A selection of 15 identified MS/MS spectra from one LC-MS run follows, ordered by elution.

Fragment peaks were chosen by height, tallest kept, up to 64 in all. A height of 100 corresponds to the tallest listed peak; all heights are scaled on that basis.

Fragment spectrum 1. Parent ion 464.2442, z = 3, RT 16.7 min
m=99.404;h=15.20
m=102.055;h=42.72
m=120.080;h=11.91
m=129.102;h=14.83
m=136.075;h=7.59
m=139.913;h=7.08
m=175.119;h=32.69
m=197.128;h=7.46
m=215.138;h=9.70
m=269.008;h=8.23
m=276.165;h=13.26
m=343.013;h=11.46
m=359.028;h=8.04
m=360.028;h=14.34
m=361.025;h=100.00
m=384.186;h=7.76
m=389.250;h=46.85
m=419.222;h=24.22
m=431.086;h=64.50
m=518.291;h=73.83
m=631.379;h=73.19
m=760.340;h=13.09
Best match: KGESQTEIEITR
Estimated confidence: fairly high
Modified residues: none
Fragment matches: 102.055 (imm. E), 175.119 (y1), 197.128 (int IT-H2O), 215.138 (int IT), 276.165 (y2), 384.186 (b4-H2O), 389.250 (y3), 518.291 (y4), 631.379 (y5), 760.340 (b7)

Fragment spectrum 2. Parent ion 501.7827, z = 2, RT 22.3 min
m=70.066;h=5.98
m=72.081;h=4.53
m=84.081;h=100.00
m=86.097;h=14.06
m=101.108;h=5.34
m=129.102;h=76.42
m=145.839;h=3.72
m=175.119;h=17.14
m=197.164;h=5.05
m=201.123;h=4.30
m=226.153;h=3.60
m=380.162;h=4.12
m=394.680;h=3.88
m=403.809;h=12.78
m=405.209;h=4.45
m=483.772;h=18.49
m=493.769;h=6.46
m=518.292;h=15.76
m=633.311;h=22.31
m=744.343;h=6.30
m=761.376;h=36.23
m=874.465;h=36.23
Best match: KLQDLTER
Estimated confidence: high
Modified residues: none
Fragment matches: 84.081 (imm. K-NH3), 86.097 (imm. L/I), 101.108 (a1), 175.119 (y1), 405.209 (y3), 518.292 (y4), 744.343 (y6-NH3), 761.376 (y6), 874.465 (y7)

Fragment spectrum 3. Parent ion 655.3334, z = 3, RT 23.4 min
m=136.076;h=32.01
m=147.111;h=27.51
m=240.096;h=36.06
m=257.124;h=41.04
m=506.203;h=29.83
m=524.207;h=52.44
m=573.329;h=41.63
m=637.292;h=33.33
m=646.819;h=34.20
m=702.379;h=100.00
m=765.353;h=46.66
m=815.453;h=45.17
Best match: EHEQLQQQQIELNAQK
Estimated confidence: fairly high
Modified residues: none
Protein's organism: Xenopus laevis
Fragment matches: 147.111 (y1), 257.124 (int QQ), 506.203 (b4-H2O), 524.207 (b4), 573.329 (y5), 637.292 (b5), 702.379 (y6), 765.353 (b6), 815.453 (y7)

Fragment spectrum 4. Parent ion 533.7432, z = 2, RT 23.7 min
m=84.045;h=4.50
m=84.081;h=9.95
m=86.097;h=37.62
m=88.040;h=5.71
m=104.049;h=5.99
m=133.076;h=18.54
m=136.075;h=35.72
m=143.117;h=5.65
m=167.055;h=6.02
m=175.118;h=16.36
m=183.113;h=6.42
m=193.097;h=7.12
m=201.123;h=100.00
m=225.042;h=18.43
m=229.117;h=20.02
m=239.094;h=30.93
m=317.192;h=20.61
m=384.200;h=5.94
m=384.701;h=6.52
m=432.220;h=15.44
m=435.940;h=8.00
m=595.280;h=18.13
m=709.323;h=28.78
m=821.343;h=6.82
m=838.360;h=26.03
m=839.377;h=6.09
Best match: DLENYDAAR
Estimated confidence: high
Modified residues: none
Fragment matches: 84.045 (imm. E-H2O), 86.097 (imm. L/I), 88.040 (a1), 136.075 (imm. Y), 175.118 (y1), 201.123 (a2), 229.117 (b2), 317.192 (y3), 432.220 (y4), 595.280 (y5), 709.323 (y6), 838.360 (y7)

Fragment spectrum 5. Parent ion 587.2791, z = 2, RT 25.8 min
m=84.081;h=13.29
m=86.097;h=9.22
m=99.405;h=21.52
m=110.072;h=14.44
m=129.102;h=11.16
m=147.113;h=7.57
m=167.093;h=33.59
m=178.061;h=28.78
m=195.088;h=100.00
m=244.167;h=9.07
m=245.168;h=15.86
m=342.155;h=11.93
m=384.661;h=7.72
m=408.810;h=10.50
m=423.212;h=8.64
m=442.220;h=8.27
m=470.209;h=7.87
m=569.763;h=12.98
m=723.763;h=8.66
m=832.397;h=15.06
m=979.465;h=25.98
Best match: GHFGAGEIEEK
Estimated confidence: fairly high
Modified residues: none
Fragment matches: 84.081 (imm. K-NH3), 86.097 (imm. L/I), 110.072 (imm. H), 129.102 (y1-H2O), 147.113 (y1), 167.093 (a2), 195.088 (b2), 342.155 (b3), 442.220 (a5), 470.209 (b5), 832.397 (y8), 979.465 (y9)

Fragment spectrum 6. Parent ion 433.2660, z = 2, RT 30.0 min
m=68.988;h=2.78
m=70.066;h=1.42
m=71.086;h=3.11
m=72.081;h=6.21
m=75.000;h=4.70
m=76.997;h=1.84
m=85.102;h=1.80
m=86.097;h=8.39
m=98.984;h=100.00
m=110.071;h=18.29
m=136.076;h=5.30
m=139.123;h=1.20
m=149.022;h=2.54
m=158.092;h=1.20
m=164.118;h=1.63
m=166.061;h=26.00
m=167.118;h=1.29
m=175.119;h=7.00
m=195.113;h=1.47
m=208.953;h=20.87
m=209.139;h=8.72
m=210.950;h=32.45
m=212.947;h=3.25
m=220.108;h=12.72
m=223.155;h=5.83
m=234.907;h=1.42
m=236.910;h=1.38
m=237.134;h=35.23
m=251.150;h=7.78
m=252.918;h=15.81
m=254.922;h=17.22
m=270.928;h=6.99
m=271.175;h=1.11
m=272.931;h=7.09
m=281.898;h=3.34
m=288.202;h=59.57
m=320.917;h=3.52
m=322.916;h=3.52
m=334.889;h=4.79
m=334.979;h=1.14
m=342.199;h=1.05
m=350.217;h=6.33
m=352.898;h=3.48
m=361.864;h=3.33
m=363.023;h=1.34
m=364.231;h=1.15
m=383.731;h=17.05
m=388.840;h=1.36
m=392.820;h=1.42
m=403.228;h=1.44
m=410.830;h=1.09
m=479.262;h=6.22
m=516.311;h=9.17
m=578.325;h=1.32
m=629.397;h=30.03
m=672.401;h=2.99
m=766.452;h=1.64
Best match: VHLLDLR
Estimated confidence: high
Modified residues: none
Fragment matches: 72.081 (imm. V), 86.097 (imm. L/I), 110.071 (imm. H), 158.092 (y1-NH3), 175.119 (y1), 209.139 (a2), 237.134 (b2), 271.175 (y2-NH3), 288.202 (y2), 342.199 (int LLD), 350.217 (b3), 364.231 (int HLL), 383.731 (y6(2+)), 403.228 (y3), 479.262 (int HLLD), 516.311 (y4), 578.325 (b5), 629.397 (y5), 766.452 (y6)

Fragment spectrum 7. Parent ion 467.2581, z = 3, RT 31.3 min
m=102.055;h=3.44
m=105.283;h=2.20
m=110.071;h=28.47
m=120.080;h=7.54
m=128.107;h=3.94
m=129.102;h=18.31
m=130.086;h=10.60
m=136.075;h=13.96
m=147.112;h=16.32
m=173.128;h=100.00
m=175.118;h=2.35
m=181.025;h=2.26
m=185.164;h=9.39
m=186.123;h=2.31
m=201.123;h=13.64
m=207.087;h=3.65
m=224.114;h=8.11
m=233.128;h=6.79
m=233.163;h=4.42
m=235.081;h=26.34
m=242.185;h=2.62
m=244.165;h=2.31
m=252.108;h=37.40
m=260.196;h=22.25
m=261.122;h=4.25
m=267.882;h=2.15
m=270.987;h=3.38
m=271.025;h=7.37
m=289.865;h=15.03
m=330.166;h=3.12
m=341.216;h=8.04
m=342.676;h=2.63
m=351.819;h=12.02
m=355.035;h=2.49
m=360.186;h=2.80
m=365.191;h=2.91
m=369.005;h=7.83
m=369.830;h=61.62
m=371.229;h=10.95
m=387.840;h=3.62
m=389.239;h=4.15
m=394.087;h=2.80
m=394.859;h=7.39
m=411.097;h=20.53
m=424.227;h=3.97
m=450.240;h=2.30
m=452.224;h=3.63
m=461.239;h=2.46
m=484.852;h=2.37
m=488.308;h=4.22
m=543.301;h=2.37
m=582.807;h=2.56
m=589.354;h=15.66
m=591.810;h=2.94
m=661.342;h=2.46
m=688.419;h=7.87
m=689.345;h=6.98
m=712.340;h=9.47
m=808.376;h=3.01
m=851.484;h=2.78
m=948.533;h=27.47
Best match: SLNHPYVTVELK
Estimated confidence: high
Modified residues: none
Fragment matches: 102.055 (imm. E), 110.071 (imm. H), 129.102 (y1-H2O), 130.086 (y1-NH3), 136.075 (imm. Y), 147.112 (y1), 173.128 (a2), 201.123 (b2), 224.114 (int NH-CO), 233.128 (int PY-CO), 242.185 (y2-H2O), 252.108 (int NH), 260.196 (y2), 261.122 (int PY), 330.166 (int TVE), 365.191 (int LNH), 371.229 (y3-H2O), 389.239 (y3), 424.227 (a4), 452.224 (b4), 461.239 (int PYVT), 488.308 (y4), 543.301 (y9(2+)), 589.354 (y5), 591.810 (y10-NH3(2+)), 688.419 (y6), 689.345 (int PYVTVE), 712.340 (b6), 851.484 (y7), 948.533 (y8)

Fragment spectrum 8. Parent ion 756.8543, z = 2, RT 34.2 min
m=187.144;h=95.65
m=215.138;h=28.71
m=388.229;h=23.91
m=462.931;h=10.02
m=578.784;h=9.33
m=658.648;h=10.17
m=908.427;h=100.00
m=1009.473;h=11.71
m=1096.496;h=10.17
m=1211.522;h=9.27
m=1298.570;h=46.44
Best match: TLSDSTPMYEGVGR
Estimated confidence: fairly high
Modified residues: none
Fragment matches: 187.144 (a2), 215.138 (b2), 388.229 (y4), 908.427 (y8), 1009.473 (y9), 1096.496 (y10), 1211.522 (y11), 1298.570 (y12)

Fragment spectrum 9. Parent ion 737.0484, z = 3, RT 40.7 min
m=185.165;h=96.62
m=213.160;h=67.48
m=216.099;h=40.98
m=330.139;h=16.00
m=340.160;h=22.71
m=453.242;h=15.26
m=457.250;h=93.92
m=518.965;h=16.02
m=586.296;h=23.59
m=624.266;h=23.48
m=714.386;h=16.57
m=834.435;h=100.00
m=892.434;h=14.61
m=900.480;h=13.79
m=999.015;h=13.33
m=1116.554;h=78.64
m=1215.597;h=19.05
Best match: LVSQNPQNLVSEWKEPQGR
Estimated confidence: fairly high
Modified residues: none
Protein's organism: Xenopus laevis
Fragment matches: 185.165 (a2), 213.160 (b2), 216.099 (int SQ), 330.139 (int SQN), 340.160 (int QNP), 457.250 (y4), 586.296 (y5), 714.386 (y6), 834.435 (y14(2+)), 900.480 (y7), 999.015 (y17(2+)), 1116.554 (y9), 1215.597 (y10)

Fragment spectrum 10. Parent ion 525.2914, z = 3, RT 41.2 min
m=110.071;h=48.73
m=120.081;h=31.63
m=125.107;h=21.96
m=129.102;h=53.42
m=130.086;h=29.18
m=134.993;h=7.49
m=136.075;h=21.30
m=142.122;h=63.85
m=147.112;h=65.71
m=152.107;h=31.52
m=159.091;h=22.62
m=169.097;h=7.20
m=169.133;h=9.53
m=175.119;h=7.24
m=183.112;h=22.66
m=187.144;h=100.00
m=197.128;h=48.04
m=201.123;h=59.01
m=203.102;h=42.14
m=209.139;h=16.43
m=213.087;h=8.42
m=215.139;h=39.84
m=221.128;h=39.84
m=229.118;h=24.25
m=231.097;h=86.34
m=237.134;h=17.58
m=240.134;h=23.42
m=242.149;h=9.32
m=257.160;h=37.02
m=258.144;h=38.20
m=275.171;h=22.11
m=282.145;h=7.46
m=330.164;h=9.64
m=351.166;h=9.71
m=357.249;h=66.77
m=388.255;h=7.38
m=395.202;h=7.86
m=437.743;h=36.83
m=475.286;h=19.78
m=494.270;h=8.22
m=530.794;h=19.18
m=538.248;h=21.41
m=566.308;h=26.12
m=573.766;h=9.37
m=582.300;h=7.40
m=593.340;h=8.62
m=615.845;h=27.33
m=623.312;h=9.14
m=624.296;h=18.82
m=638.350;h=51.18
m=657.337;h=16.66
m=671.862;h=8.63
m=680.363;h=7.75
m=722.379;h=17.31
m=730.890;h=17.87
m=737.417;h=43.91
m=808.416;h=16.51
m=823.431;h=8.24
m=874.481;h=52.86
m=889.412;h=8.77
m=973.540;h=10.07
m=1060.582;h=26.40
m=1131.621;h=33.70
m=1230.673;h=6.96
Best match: LTEVASVHVYSIQK
Estimated confidence: high
Modified residues: none
Fragment matches: 110.071 (imm. H), 129.102 (y1-H2O), 130.086 (y1-NH3), 136.075 (imm. Y), 147.112 (y1), 183.112 (int SI-H2O), 187.144 (a2), 197.128 (b2-H2O), 201.123 (int SI), 203.102 (int TE-CO), 209.139 (int VH-CO), 213.087 (int TE-H2O), 215.139 (b2), 229.118 (int EV), 231.097 (int TE), 237.134 (int VH), 242.149 (int IQ), 257.160 (y2-H2O), 258.144 (y2-NH3), 275.171 (y2), 330.164 (int TEV), 388.255 (y3), 395.202 (int ASVH), 437.743 (y7(2+)), 475.286 (y4), 530.794 (y9(2+)), 566.308 (y10(2+)), 615.845 (y11(2+)), 638.350 (y5), 680.363 (y12(2+)), 722.379 (y13-NH3(2+)), 730.890 (y13(2+)), 737.417 (y6), 874.481 (y7), 973.540 (y8), 1060.582 (y9), 1131.621 (y10), 1230.673 (y11)

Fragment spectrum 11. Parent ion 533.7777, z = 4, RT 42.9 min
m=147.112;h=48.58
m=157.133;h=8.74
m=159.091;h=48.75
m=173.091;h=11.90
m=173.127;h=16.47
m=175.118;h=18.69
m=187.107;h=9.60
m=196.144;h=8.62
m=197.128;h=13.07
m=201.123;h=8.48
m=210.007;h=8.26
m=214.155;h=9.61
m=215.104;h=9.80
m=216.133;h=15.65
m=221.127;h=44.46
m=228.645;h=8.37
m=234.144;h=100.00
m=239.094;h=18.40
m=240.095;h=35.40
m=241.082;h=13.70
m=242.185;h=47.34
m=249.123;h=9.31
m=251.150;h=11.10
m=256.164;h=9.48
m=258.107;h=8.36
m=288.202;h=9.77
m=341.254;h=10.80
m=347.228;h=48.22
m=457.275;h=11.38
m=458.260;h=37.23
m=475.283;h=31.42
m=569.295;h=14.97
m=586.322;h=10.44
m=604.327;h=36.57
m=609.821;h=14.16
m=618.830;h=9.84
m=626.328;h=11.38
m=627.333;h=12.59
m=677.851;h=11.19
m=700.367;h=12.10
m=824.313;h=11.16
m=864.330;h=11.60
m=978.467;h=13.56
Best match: LKVDVEQIHSSYEEQISK
Estimated confidence: high
Modified residues: none
Protein's organism: Xenopus laevis
Fragment matches: 147.112 (y1), 173.127 (int IS-CO), 201.123 (int IS), 216.133 (y2-H2O), 228.645 (b4(2+)), 234.144 (y2), 240.095 (int EQ-H2O), 242.185 (b2), 251.150 (int IH), 258.107 (int EQ), 341.254 (b3), 347.228 (y3), 457.275 (y4-H2O), 458.260 (y4-NH3), 475.283 (y4), 586.322 (y5-H2O), 604.327 (y5), 609.821 (b11-H2O(2+)), 618.830 (b11(2+)), 700.367 (b12(2+))

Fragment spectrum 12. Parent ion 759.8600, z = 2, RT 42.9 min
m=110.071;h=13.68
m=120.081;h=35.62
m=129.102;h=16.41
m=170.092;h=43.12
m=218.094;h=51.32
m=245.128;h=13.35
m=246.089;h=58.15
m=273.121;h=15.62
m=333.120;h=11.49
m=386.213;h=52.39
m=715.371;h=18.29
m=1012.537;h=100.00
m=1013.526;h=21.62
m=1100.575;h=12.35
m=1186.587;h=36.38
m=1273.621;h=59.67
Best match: NMSSSPSIESLPGGR
Estimated confidence: fairly high
Modified residues: none
Protein's organism: Xenopus laevis
Fragment matches: 218.094 (a2), 246.089 (b2), 333.120 (b3), 386.213 (y4), 715.371 (y7), 1012.537 (y10), 1186.587 (y12), 1273.621 (y13)

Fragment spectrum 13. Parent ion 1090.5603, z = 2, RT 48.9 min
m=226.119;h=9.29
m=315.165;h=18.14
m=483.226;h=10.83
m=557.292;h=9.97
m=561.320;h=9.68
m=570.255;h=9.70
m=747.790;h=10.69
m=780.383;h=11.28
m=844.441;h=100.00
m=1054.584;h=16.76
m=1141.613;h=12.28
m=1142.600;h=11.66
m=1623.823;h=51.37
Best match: ISNLEPQQESPIPGETAELK
Estimated confidence: fairly high
Modified residues: none
Fragment matches: 226.119 (int PQ), 315.165 (b3), 557.292 (b5), 561.320 (y5), 570.255 (int PQQES), 844.441 (y8), 1054.584 (y10), 1141.613 (y11), 1623.823 (y15)

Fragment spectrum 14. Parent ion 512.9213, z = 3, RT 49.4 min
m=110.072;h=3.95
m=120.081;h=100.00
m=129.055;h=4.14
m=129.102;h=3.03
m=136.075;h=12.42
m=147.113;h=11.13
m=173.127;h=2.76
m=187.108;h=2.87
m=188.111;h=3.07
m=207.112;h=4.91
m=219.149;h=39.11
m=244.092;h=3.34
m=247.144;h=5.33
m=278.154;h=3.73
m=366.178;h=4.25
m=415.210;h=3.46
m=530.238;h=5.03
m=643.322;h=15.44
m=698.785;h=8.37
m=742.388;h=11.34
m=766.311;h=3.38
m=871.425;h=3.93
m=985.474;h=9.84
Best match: FVASFNEVIDHMK
Estimated confidence: high
Modified residues: none
Fragment matches: 110.072 (imm. H), 120.081 (imm. F), 129.102 (y1-H2O), 147.113 (y1), 219.149 (a2), 244.092 (int NE), 247.144 (b2), 278.154 (y2), 366.178 (int IDH), 415.210 (y3), 530.238 (y4), 643.322 (y5), 742.388 (y6), 871.425 (y7), 985.474 (y8)

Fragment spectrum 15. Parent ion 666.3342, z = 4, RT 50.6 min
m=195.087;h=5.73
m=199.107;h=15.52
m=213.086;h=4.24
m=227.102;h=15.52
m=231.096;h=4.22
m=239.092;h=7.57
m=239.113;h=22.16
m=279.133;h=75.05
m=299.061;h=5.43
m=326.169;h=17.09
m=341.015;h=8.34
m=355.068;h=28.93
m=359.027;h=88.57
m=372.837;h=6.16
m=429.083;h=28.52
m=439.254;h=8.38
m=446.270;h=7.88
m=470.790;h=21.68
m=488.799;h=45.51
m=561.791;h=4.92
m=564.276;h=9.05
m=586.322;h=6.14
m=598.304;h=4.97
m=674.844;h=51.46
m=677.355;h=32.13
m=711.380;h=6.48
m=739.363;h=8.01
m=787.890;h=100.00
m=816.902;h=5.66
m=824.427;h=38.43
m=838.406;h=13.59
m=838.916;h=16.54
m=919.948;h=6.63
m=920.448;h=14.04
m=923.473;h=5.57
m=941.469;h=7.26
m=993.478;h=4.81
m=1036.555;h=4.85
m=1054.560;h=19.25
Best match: THPVEIFYTPEPERDYLEASIR
Estimated confidence: fairly high
Modified residues: none
Fragment matches: 239.113 (b2), 326.169 (int PVE), 439.254 (int PVEI), 446.270 (y4), 561.791 (y9(2+)), 564.276 (b5), 586.322 (int PVEIF), 674.844 (y11(2+)), 677.355 (b6), 739.363 (y12(2+)), 787.890 (y13(2+)), 824.427 (b7), 838.406 (y14(2+)), 919.948 (y15(2+)), 920.448 (y15(2+) iso1), 993.478 (y16(2+))

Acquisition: Material from Xenopus laevis was analysed. The peptides result from digestion with trypsin. The measurements were made on Q Exactive Plus.